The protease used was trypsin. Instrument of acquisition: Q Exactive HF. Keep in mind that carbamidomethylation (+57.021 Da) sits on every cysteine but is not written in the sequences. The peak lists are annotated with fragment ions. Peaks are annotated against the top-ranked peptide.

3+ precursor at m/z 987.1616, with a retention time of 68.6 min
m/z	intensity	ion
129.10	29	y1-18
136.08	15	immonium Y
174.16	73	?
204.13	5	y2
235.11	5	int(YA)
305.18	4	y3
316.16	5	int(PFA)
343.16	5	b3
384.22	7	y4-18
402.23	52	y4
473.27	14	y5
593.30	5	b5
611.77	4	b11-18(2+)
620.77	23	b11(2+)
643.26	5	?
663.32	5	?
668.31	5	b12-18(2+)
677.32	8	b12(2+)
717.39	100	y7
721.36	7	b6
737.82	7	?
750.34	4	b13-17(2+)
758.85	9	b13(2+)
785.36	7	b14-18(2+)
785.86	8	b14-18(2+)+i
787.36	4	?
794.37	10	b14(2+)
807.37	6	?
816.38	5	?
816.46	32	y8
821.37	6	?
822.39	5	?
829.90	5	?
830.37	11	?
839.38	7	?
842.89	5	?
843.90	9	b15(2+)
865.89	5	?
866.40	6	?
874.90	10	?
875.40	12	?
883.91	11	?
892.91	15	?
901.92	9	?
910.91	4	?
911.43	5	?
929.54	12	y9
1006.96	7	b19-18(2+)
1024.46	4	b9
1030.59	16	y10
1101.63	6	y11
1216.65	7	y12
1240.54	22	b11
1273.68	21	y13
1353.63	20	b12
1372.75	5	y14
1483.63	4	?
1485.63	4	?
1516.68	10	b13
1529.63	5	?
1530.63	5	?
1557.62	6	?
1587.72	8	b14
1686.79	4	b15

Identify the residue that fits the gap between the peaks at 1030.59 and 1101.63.
That is a gap of 71.04, so it matches alanine (A) (residue mass 71.04).

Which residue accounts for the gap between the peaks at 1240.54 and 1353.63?
The gap comes to 113.09. The residue that fits is leucine or isoleucine (L/I), residue mass 113.08.

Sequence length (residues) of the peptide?
Residues: 28.

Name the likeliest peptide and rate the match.
INDHLQTSDTDIYAVGDATLVPFAPTGK
Certainty: very high
Not ruled out: none found